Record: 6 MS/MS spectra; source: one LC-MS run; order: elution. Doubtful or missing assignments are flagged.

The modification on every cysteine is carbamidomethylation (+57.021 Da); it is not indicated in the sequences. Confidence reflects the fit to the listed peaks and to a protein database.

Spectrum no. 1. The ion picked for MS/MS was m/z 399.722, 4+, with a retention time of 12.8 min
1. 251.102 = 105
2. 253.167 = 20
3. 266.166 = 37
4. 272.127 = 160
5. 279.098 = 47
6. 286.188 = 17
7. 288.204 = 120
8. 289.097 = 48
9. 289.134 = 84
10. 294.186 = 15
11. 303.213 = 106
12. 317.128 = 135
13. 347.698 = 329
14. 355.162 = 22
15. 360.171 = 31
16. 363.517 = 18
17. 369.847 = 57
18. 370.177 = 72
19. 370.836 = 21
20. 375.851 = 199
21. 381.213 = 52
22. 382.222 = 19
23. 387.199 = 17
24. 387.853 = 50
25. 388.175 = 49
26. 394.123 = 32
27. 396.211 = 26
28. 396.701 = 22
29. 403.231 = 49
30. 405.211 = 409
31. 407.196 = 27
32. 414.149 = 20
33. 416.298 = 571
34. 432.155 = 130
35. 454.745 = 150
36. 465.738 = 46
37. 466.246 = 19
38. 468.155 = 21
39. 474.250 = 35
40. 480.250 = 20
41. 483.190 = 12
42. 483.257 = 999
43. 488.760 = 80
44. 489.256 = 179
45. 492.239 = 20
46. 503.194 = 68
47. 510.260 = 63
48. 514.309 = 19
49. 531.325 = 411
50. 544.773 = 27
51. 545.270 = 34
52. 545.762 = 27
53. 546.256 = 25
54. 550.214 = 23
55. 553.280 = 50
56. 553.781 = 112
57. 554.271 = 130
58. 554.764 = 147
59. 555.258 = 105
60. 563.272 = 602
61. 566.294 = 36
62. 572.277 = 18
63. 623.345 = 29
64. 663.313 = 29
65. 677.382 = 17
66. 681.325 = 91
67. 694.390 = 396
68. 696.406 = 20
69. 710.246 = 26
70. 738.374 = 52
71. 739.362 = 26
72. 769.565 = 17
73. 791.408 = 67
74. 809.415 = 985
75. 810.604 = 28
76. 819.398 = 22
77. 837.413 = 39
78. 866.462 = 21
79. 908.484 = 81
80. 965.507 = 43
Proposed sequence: no peptide assigned
Observed mass: 1594.859 Da
Seems to contain ions of: ACGVDYDIRK/3 at m/z 399.53, with b3 289.097, y2 303.213, y3 416.298, b5 503.194, y4 531.325, y5 694.390, y6 809.415, y7 908.484, y8 965.507

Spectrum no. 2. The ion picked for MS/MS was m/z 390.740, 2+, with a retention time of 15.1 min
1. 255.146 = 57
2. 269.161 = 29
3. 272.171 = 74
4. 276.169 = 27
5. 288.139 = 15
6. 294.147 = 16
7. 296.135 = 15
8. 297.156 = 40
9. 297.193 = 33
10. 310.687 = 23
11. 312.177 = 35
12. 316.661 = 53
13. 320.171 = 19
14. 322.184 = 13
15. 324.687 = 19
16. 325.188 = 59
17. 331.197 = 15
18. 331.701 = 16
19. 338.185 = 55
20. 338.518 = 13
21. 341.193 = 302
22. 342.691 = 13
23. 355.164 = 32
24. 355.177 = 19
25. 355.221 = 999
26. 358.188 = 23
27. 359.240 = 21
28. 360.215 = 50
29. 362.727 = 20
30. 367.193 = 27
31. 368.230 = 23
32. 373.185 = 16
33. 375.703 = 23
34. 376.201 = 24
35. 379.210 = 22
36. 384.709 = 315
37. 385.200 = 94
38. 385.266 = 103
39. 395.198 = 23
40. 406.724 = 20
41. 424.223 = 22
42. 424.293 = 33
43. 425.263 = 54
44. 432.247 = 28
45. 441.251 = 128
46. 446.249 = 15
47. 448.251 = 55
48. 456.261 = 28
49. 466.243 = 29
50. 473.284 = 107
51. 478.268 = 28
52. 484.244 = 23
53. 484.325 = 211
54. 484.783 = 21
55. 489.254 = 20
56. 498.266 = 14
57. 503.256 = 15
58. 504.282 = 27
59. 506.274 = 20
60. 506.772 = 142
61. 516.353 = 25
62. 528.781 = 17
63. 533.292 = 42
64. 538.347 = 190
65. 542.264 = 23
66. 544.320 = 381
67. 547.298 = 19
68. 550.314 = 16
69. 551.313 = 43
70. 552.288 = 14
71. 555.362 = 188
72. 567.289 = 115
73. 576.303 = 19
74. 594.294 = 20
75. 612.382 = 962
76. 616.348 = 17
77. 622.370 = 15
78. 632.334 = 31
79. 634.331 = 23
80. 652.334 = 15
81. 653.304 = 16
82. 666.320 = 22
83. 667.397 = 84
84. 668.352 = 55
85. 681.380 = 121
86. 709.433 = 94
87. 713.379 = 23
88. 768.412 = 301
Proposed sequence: APGAVLPR
Assignment confidence: fairly high, 90%
Formula: C35H61N11O9; Observed mass: 779.465 Da; Residues whose order the peaks leave open: V5-L6, P7-R8
Assigned peaks:
- y2, 272.171
- y4, 484.325
- y5, 555.362
- y6, 612.382
- y7, 709.433
- y7++, 355.221
- b4, 297.156
- y2-NH3, 255.146
- y3-NH3, 368.230
- a4, 269.161
- int PGAV, 325.188
Further peaks fit a co-eluting peptide: GVMLSHANIAR/3 at m/z 390.21, with b3 288.139, y3 359.240, y4 473.284, y5 544.320, y6 681.380, y7 768.412

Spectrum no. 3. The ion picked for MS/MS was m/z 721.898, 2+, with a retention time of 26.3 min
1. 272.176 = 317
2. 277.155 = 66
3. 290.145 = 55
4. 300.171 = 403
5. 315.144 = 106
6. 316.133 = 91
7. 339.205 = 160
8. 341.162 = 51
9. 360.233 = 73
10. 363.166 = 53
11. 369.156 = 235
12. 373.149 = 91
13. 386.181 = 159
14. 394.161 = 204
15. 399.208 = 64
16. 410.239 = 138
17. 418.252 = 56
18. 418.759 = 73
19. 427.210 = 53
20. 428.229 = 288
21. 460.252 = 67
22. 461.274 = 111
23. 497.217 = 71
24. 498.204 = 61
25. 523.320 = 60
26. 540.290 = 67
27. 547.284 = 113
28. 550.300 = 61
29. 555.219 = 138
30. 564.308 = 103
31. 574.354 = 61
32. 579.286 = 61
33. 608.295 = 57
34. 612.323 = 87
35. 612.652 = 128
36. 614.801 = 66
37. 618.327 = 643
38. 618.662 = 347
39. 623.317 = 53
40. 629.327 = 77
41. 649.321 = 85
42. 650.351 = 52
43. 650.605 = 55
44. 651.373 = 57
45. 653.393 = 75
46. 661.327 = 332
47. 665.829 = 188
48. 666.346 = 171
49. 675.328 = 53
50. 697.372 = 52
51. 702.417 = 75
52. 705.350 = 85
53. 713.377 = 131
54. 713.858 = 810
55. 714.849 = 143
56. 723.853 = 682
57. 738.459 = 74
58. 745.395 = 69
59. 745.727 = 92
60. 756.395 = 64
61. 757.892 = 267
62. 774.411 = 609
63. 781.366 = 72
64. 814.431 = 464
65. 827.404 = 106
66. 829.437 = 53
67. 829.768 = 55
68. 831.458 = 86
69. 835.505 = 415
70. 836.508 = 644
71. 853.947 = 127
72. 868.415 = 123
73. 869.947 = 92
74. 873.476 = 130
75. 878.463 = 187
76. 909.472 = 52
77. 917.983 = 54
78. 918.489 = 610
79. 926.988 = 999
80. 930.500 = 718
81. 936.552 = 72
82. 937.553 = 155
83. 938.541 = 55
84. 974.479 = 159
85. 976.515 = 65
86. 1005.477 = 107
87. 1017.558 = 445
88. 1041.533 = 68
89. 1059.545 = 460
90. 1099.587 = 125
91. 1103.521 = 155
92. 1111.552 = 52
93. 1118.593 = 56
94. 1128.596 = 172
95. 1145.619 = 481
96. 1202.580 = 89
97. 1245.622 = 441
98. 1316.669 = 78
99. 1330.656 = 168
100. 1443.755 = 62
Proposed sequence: TEYLTPPGPLGVAK
Assignment confidence: low, 45%
Observed mass: 1441.781 Da
Assigned peaks:
- y8, 738.459
- y9, 835.505
- y9++, 418.252
- y10, 936.552
- b3, 394.161
- b5, 608.295
- b6, 705.350
- precursor-NH3++, 713.377
Further peaks fit a co-eluting peptide: QAWEGVLNSAVDR/2 at m/z 722.86, with y2 290.145, b3 386.181, y4 460.252, y5 547.284, y6 661.327, y7 774.411, y8 873.476, y9 930.500, y10 1059.545, y11 1245.622, y12 1316.669

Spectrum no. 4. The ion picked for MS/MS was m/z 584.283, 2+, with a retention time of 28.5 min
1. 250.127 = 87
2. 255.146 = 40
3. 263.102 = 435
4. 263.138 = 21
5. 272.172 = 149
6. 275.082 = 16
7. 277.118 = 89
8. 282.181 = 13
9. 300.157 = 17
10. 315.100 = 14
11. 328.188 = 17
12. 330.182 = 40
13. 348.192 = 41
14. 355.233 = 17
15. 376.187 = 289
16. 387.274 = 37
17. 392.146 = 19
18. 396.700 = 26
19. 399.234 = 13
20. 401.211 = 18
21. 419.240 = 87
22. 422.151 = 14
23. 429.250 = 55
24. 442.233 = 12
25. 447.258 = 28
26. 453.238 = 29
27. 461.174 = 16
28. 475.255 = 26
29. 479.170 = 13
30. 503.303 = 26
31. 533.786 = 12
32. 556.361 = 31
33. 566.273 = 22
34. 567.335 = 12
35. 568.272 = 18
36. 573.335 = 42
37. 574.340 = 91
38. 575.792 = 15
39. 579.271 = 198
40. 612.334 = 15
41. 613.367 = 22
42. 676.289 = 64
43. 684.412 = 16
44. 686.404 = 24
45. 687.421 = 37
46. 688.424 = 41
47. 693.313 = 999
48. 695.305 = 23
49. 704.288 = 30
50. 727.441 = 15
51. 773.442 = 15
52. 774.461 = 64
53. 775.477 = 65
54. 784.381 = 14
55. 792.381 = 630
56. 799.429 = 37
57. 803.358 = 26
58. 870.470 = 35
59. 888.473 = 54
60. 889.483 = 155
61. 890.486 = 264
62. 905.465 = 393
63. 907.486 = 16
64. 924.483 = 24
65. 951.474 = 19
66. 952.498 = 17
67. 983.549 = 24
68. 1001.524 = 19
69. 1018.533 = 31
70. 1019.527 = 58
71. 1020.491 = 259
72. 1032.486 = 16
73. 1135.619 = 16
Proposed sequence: unassigned
Observed mass: 1166.551 Da

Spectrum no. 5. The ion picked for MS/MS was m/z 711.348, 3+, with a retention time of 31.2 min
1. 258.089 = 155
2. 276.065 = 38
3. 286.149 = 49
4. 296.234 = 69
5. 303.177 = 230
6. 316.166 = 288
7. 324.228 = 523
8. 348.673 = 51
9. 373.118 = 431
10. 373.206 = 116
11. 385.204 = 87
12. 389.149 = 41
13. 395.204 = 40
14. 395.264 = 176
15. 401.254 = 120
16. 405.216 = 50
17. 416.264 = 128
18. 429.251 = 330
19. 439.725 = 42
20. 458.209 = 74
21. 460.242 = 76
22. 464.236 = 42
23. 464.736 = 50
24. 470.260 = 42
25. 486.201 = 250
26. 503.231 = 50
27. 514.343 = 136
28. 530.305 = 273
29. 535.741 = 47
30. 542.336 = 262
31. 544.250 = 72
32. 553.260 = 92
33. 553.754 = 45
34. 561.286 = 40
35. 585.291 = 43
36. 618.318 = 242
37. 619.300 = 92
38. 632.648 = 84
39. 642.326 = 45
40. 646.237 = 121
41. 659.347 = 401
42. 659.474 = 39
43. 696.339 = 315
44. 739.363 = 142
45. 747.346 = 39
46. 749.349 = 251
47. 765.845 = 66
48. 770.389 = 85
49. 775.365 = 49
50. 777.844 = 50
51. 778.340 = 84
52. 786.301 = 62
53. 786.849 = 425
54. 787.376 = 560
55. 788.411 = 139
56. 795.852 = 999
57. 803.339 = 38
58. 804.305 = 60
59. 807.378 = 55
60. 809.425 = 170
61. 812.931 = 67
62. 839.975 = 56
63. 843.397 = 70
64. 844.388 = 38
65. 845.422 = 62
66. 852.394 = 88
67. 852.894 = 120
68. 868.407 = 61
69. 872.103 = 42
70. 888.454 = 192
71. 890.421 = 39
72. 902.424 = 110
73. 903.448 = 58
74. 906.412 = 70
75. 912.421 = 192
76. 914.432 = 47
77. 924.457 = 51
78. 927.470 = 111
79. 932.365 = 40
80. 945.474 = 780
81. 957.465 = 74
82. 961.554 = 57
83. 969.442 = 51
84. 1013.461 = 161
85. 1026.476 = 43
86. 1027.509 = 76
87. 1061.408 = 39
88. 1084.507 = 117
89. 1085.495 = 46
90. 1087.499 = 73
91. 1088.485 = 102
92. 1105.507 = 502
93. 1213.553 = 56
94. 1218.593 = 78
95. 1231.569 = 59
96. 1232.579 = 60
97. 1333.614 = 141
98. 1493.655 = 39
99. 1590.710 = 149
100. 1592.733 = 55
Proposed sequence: unassigned
Observed mass: 2131.022 Da

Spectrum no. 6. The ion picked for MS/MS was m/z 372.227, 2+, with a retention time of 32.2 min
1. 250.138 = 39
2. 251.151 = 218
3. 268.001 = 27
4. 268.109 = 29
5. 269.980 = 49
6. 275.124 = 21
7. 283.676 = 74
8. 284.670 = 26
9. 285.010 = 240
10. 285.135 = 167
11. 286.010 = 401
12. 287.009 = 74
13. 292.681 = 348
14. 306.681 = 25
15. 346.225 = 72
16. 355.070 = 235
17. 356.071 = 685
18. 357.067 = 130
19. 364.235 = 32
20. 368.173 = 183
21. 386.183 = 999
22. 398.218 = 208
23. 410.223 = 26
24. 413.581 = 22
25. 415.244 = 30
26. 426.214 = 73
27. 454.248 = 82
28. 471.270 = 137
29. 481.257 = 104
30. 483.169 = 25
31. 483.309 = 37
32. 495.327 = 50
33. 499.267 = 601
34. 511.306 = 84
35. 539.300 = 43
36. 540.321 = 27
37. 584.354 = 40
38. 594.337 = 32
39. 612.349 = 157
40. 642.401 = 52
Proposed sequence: unassigned
Observed mass: 742.439 Da

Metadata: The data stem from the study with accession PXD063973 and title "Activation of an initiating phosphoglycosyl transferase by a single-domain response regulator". Taxon: Myxococcus xanthus DK 1622. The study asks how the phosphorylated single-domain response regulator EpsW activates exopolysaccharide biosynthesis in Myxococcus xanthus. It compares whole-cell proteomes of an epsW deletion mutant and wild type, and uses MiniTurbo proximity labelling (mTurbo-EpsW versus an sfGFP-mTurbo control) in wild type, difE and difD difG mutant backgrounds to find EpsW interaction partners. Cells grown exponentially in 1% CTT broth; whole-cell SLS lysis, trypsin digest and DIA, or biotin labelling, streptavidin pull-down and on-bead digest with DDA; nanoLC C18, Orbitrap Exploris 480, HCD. Sample details: strain: DK1622 background; material: cells. The protease here was trypsin. Measured on Orbitrap Exploris 480 (HCD).